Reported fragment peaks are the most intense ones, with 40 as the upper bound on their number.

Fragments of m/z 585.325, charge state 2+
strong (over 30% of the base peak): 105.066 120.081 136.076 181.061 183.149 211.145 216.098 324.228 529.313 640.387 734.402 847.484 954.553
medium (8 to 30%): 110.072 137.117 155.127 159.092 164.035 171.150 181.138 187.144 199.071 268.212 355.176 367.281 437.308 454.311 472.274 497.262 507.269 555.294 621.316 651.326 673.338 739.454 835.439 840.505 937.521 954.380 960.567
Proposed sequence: SQNTVWSVIK(+8.01)
How sure: 0.99
Molecular formula: C46[13C]6H84N12[15N]2O16
Theoretical neutral mass: 1168.6332 Da
Backbone bonds with an ion: 8 of 9
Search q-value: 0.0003
From protein: Mitochondrial ornithine transporter 1 (SLC25A15, Q9Y619)
Organism: Homo sapiens
Neutral mass: 1168.635 Da
Residues the ladder does not order: S1-Q2
Assigned peaks: 137.117 is y1-H2O | 155.127 is y1 | 159.092 is W immonium | 199.071 is b2-NH3 | 216.098 is b2 | 268.212 is y2 | 367.281 is y3 | 454.311 is y4 | 640.387 is y5 | 739.454 is y6 | 840.505 is y7 | 937.521 is y8-NH3 | 954.553 is y8

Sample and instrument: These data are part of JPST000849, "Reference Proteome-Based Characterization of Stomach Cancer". Sample species: Homo sapiens. The sample: strain: SNU-1; material: cells; health: stomach cancer; fraction: fraction 7. The sample was digested using trypsin. MS2 spectra: HCD, acquired on Q Exactive.